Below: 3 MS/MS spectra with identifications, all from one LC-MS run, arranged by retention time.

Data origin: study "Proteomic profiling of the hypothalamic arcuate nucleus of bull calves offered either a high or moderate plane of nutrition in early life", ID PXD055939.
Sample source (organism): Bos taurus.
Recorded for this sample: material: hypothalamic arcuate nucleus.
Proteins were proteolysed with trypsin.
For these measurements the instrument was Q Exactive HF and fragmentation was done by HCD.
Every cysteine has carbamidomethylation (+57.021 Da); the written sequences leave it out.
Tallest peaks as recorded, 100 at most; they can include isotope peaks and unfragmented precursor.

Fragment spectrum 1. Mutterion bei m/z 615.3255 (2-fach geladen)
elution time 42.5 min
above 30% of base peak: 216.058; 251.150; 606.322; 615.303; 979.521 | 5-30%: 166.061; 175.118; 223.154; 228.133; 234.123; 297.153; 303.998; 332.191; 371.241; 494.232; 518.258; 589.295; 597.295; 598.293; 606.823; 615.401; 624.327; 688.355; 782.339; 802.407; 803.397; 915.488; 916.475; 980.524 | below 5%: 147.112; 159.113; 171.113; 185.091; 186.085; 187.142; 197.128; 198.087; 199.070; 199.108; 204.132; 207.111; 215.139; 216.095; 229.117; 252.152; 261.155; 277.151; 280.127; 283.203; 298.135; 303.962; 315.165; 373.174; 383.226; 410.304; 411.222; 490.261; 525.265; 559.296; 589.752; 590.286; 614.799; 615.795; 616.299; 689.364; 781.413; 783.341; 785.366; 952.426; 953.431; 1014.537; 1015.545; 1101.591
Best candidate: QSVLNVAGEAGGK (99%)
Cleavages seen: 11 of 12
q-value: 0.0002
Protein match: Transporter (SLC6A17, F1N1Q2)
Organism: Bos taurus
Stretches of unproven order: G8-E9
Annotation: prec-H2O 2+ (606.322), y7 (589.295), y9 (802.407), prec-H2O 2+ isotope (606.823), y10 (915.488), y6 (518.258), y4 (332.191), y8 (688.355), b3-H2O (297.153), int VAG (228.133), b6-NH3 (624.327), b2 (216.095), y1 (147.112), b2-H2O (198.087), b5-NH3 (525.265), b3 (315.165), y8 isotope (689.364), y2 (204.132), y11 (1014.537), y3 (261.155), b4-NH3 (411.222), b3-NH3 (298.135), y12 (1101.591), y9-NH3 (785.366), b2-NH3 (199.070), y11 isotope (1015.545), int AGG (186.085)

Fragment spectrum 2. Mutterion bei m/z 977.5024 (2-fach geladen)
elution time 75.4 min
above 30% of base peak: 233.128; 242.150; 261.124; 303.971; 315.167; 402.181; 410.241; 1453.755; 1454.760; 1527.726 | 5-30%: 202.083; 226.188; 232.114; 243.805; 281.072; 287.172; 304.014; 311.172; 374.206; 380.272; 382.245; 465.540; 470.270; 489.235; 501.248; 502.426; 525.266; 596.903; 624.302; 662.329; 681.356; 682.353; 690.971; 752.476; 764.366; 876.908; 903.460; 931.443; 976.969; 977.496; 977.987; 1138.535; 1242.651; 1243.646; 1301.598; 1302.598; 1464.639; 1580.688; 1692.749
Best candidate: LQCVPNPELLQTEDGLK (90%)
Cleavages seen: 5 of 16
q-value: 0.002
Protein match: Protein VAC14 homolog (VAC14, A2VE70)
Organism: Bos taurus
Stretches of unproven order: L1-Q2, P5-N6, P7-Q11, T12-K17
Annotation: y13 (1453.755), y13 isotope (1454.760), b3 (402.181), b2 (242.150), prec 2+ (977.496), y11 (1242.651), int VPN (311.172), y11 isotope (1243.646), b4 (501.248), y6 (662.329)

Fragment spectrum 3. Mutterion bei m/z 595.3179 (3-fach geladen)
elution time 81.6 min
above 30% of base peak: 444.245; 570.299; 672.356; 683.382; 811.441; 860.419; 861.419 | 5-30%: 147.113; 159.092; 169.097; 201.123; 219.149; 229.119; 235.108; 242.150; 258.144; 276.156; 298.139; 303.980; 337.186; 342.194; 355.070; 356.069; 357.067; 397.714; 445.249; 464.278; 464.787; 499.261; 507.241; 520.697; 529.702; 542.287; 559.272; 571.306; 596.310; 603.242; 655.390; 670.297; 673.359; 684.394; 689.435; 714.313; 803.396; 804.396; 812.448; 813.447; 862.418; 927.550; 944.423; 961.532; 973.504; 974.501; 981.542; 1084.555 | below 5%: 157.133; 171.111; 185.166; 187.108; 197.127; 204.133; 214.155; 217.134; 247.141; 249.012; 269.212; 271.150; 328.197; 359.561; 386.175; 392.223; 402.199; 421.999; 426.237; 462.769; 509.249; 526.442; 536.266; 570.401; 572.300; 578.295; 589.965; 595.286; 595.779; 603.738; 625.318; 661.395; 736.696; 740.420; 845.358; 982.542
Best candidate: NRDLAIQLGMLDPAEK (99%)
Cleavages seen: 13 of 15
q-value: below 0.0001
Stretches of unproven order: N1-R2, P13-A14
Annotation: y4 (444.245), b5 (570.299), y8 (860.419), b7 (811.441), b6 (683.382), y8 isotope (861.419), y6 (672.356), y9 (973.504), b7 isotope (812.448), b5 isotope (571.306), y7 (803.396), a6 (655.390), y4 isotope (445.249), y5 (559.272), y9 isotope (974.501), b9 (981.542), int IQ (242.150), int DL-CO (201.123), y1 (147.113), int PAE (298.139), y6 isotope (673.359), y8 2nd isotope (862.418), b6 2+ (342.194), y2-H2O (258.144), y7 isotope (804.396), b4 (499.261), y2 (276.156), b7-NH3 2+ (397.714), int PA (169.097), int DL (229.119), b7 2nd isotope (813.447), b9 isotope (982.542), b3 (386.175), int IQ-CO (214.155), y4-H2O (426.237), b2 (271.150), y7 2+ (402.199), b8 2+ (462.769), int LG (171.111)